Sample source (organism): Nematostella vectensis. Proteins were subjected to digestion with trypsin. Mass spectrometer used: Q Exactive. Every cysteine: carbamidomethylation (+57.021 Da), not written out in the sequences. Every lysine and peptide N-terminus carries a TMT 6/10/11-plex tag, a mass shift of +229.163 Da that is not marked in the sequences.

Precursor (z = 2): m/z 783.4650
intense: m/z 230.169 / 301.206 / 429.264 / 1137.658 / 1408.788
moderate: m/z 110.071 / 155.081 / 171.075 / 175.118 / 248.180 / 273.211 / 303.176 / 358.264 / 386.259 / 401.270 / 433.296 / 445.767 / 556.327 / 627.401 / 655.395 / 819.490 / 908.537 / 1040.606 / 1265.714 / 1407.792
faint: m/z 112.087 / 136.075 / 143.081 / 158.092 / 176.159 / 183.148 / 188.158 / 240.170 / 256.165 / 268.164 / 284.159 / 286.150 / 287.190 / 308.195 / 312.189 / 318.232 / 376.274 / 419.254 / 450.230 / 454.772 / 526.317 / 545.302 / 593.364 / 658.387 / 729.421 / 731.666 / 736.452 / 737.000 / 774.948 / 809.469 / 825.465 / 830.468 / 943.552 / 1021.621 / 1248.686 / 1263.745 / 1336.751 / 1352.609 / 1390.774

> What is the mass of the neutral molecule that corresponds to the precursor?
1564.915 Da, obtained as 2 × (m/z − 1.00728).

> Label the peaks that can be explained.
y1 +R at 175.118; y3 +AG at 303.176; y5 +LE at 545.302; y6 +L at 658.387; y7 +A at 729.421; y8 +T at 830.468; y9 +I at 943.552; y10 +P at 1040.606; y11 +P at 1137.658; y12 +Q at 1265.714; b1 +A at 301.206; b2 +Q at 429.264; b3 +P at 526.317; b5 +PI at 736.452; b7 +TA at 908.537; b8 +L at 1021.621; b10 +LE at 1263.745; y1-17 at 158.092; y3-17 at 286.150; y12-17 at 1248.686; b6-18 at 819.490; a1 at 273.211; a2 at 401.270; prec-17(2+) at 774.948; internal-PPI at 308.195; internal-PIT at 312.189; internal-PPITAL at 593.364; Imm-R-17 at 112.087; intact tag at 230.169

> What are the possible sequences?
1. AQPPITALLEAGR | 0.99